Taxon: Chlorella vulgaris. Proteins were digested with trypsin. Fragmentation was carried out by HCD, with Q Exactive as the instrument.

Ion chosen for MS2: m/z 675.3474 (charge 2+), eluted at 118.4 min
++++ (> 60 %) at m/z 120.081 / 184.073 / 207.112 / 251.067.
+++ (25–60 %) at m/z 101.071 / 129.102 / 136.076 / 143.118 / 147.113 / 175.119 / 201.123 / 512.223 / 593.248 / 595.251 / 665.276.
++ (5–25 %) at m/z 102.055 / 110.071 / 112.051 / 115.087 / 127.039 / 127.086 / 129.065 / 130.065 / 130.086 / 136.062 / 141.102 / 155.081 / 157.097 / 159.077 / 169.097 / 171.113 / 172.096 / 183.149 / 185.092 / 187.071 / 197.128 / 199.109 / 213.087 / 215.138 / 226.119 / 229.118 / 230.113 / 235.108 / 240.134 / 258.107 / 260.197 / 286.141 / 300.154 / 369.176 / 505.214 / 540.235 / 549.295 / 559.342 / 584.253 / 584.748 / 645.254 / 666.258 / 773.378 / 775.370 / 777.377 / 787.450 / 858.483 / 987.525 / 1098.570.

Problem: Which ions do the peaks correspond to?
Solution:
imm Q	101.071
imm E	102.055
imm F	120.081
y1-H2O	129.102
y1-NH3	130.086
y1	147.113
a2	207.112
b2	235.108
y2	260.197
internal ADL	300.154
y10-H2O++	549.295
y5	559.342
y7	787.450
y8	858.483
y9	987.525
y10-NH3	1098.570

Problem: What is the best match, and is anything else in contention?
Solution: SFQEADLADLLK
Reliability: highly likely, 90%

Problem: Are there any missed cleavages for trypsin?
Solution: None.